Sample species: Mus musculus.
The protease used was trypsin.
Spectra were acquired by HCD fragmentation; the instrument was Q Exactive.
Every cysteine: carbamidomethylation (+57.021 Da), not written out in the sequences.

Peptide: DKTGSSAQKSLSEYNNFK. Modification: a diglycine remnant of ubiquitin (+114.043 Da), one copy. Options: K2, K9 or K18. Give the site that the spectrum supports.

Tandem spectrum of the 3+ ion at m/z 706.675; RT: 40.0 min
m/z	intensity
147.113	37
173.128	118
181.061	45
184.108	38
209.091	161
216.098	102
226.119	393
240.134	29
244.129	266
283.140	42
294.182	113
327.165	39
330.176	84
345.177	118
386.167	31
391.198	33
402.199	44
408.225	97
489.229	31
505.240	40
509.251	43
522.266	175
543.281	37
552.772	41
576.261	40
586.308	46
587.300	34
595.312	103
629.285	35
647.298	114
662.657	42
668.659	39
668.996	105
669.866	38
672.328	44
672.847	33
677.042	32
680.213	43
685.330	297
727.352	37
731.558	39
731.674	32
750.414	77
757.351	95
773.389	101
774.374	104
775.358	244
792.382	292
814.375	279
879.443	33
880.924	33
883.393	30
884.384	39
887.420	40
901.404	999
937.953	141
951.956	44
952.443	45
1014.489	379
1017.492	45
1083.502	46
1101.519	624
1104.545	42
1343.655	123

Site = K9; peptide = DKTGSSAQK[GG]SLSEYNNFK. ion(s): b2 at 244.129, b8 at 775.358 and y16^2 at 937.953 | fits: K9 | does not fit: K2. With the modification on K9 there is a fit to y7 at 901.404, y8 at 1014.489 and y9 at 1101.519; with it on K18 there is not.

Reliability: confident
Assigned peaks:
901.404,y7
1101.519,y9
226.119,b2-H2O
1014.489,y8
685.330,y5
814.375,y6
244.129,b2
775.358,b8
522.266,y4
937.953,y16^2
1343.655,y10
345.177,b3
647.298,b7
294.182,y2
408.225,y3
757.351,b8-H2O
330.176,int. K[GG]S
1083.502,y9-H2O
1017.492,b9
672.328,y10^2
402.199,b4
509.251,b9^2
552.772,b10^2
887.420,y15^2
505.240,y4-NH3
576.261,b6
327.165,b3-H2O
884.384,y7-NH3
147.113,y1
727.352,y11-H2O^2
629.285,b7-H2O
391.198,y3-NH3
489.229,b5
883.393,y7-H2O